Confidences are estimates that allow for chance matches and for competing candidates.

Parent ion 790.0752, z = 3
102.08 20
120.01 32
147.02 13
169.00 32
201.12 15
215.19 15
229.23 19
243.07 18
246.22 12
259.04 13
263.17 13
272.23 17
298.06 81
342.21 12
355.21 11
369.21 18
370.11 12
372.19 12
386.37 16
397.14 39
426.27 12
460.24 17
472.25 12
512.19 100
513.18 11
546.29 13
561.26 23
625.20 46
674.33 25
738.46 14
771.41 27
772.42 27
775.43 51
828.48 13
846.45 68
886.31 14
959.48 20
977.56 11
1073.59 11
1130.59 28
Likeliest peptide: AN(-nh3)EVDLLEEELGNLATLTDVVK
Conf.: 70%
Measured neutral mass: 2367.204 Da
Marked peaks:
102.08 20 ?
120.01 32 ?
147.02 13 y1
169.00 32 b2
201.12 15 ?
215.19 15 ?
229.23 19 ?
243.07 18 ?
246.22 12 y2
259.04 13 ?
263.17 13 ?
272.23 17 ?
298.06 81 b3
342.21 12 ?
355.21 11 ?
369.21 18 ?
370.11 12 ?
372.19 12 ?
386.37 16 ?
397.14 39 b4
426.27 12 ?
460.24 17 y4
472.25 12 ?
512.19 100 b5
513.18 11 b5+i
546.29 13 ?
561.26 23 y5
625.20 46 b6
674.33 25 y6
738.46 14 b7
771.41 27 ?
772.42 27 ?
775.43 51 y7
828.48 13 y8-18
846.45 68 y8
886.31 14 ?
959.48 20 y9
977.56 11 y18-18(2+)
1073.59 11 y10
1130.59 28 y11

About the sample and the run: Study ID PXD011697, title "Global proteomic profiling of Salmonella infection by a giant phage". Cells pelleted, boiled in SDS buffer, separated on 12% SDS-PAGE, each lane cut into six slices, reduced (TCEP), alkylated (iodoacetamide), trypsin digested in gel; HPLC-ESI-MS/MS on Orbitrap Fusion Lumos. Sample conditions: organism: Salmonella enterica serovar Typhimurium; material: cells; medium: M9CA medium with glucose. The protease here was trypsin. Spectrometer: Orbitrap Fusion Lumos. Low-resolution MS/MS; allow 0.5 m/z on fragment masses.